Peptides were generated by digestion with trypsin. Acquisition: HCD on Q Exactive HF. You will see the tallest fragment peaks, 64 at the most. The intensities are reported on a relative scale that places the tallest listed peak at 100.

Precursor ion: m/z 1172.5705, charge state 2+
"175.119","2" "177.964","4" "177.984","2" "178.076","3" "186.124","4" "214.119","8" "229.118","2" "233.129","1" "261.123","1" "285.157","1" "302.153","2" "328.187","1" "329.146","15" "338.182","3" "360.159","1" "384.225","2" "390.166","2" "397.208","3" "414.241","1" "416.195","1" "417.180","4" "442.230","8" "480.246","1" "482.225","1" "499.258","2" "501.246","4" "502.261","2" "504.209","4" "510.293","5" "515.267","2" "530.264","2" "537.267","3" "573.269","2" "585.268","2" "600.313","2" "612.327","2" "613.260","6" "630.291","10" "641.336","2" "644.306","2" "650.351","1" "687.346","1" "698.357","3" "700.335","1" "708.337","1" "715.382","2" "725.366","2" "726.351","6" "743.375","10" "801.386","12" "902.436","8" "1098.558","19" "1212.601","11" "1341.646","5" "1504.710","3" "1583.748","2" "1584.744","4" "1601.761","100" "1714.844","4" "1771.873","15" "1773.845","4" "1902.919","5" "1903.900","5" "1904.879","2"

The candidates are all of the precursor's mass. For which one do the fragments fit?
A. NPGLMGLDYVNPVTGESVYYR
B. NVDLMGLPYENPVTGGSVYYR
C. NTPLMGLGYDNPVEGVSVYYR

B (NVDLMGLPYENPVTGGSVYYR).

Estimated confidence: 99%
Fragment matches:
175.119: y1
186.124: a2
214.119: b2
229.118: int(DL)
233.129: int(PY-CO)
261.123: int(PY)
302.153: int(LMG)
328.187: int(VDL)
329.146: b3
338.182: y2
360.159: int(DLM)
390.166: int(PYE)
417.180: int(DLMG)
442.230: b4
501.246: y3
504.209: int(PYEN)
573.269: b5
600.313: y4
613.260: b6-NH3
630.291: b6
687.346: y5
700.335: int(PYENPV)
715.382: a7
725.366: b7-H2O
726.351: b7-NH3
743.375: b7
801.386: y7
902.436: y8
1098.558: y10
1212.601: y11
1341.646: y12
1504.710: y13
1583.748: b15-NH3
1584.744: y14-NH3
1601.761: y14
1714.844: y15
1771.873: y16
1902.919: y17